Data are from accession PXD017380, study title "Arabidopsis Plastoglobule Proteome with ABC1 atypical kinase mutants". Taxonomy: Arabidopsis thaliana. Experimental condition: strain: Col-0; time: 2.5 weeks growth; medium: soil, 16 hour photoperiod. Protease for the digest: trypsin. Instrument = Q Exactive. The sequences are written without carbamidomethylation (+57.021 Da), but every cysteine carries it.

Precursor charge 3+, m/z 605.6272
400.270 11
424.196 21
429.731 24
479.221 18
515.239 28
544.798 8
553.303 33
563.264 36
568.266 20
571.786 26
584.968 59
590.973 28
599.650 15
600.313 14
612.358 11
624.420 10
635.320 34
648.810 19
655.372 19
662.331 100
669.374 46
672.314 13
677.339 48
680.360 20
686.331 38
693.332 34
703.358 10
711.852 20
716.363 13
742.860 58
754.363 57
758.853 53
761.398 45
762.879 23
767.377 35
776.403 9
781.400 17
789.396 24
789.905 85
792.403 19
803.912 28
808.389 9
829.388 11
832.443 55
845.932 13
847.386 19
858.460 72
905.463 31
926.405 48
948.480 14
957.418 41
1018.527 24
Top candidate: GDVKDPETDPVVQMER
Assignment confidence: high
Formula: C75H123N21O29S
Theoretical neutral mass: 1813.8516 Da
Explained intensity: 25%
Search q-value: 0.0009
Order not shown by the fragments: G1-D5, P6-D9, Q13-R16
Marked peaks: 429.731 -> y7 2+, 479.221 -> b9 2+, 515.239 -> b5, 563.264 -> y4, 568.266 -> b11-H2O 2+, 662.331 -> y5, 761.398 -> y6, 858.460 -> y7, 957.418 -> b9